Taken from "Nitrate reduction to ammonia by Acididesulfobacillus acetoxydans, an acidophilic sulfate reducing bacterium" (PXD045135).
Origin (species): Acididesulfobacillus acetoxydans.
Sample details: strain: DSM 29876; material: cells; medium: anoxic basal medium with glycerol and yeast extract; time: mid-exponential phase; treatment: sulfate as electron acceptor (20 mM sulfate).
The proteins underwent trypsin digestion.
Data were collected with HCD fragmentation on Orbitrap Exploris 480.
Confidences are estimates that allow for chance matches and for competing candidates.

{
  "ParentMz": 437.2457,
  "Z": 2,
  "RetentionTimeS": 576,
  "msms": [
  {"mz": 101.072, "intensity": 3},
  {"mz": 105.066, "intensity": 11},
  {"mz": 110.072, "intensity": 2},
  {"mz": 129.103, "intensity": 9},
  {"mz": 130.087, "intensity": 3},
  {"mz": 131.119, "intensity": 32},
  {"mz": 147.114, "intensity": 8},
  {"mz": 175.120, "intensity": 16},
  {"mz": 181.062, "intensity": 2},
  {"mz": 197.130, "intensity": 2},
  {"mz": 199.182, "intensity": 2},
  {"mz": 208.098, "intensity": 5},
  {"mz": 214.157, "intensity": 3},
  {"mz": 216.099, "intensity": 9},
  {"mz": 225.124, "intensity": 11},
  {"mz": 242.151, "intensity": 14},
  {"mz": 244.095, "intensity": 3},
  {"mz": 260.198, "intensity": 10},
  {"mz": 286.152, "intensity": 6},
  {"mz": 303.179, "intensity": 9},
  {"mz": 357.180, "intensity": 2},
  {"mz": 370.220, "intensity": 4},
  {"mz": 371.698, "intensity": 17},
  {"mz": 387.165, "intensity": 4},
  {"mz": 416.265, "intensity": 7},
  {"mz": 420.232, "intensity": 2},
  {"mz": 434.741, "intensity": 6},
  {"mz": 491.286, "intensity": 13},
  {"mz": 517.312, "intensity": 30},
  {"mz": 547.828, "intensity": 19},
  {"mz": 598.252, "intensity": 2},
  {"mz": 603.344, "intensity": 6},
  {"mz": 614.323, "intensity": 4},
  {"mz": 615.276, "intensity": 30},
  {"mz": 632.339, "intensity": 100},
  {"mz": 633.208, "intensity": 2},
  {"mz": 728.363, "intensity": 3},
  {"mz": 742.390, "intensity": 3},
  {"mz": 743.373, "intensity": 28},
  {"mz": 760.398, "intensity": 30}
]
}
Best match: LQDTLQR [very high, 99%]
Chemical formula: C36H64N12O13 | Calculated mass: 872.4716 Da | Mass error: +6.0 ppm | Matched intensity: 62% | Precursor neutral mass: 872.477 Da
Annotation: y_5 at 632.339, y_6 at 760.398, y_4 at 517.312, y_6-NH3 at 743.373, y_6-H2O 2+ at 371.698, y_1 at 175.120, b_2 at 242.151, b_2-NH3 at 225.124, internal QD-CO at 216.099, y_2 at 303.179, y_3 at 416.265, y_2-NH3 at 286.152, y_5-H2O at 614.323, a_2 at 214.157, internal QD at 244.095, y_6-H2O at 742.390, immonium Q at 101.072, b_3 at 357.180